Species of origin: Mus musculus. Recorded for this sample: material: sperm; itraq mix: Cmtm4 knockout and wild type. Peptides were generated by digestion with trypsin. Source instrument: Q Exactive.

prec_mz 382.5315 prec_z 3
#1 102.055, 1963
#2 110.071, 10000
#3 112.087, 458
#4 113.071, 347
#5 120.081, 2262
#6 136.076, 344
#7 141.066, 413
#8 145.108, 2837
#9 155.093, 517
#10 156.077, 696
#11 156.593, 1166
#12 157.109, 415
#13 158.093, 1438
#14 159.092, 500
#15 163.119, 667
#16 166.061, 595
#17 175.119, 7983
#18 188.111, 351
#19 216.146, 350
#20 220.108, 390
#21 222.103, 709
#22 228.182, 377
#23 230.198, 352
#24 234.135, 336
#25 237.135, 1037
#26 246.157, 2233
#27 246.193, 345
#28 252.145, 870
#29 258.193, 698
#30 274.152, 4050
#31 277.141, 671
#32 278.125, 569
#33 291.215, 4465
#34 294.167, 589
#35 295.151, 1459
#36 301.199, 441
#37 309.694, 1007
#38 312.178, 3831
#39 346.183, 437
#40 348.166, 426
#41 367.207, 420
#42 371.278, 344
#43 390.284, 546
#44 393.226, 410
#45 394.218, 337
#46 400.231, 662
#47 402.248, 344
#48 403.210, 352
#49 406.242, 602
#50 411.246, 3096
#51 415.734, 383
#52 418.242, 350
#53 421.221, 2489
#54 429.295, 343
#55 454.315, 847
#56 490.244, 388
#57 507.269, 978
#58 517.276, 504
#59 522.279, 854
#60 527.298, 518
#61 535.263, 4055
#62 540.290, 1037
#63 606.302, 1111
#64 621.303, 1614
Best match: (+144.10)-EFNAEVHR
Conf.: almost certain, 99%
Chemical formula: C47[13C]3H76N15[15N]O15
Monoisotopic mass: 1144.5747 Da
Explained intensity: 70%
Cleavages seen: 7 of 7
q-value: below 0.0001
From protein: Large ribosomal subunit protein uL18 (Rpl5, P47962)
Residues: 189-196
Observed mass: 1144.573 Da
Order not shown by the fragments: none
Interpreted peaks: {"175.119": "y1", "312.178": "y2", "156.593": "y2^2", "411.246": "y3", "540.290": "y4", "274.152": "b1", "421.221": "b2", "535.263": "b3", "606.302": "b4", "157.109": "y1-18", "158.093": "y1-17", "294.167": "y2-18", "295.151": "y2-17", "394.218": "y3-17", "522.279": "y4-18", "403.210": "b2-18", "246.157": "a1", "393.226": "a2", "507.269": "a3", "237.135": "int(VH)", "102.055": "E immonium", "110.071": "H immonium", "112.087": "R-17 immonium", "120.081": "F immonium", "145.108": "tag ion"}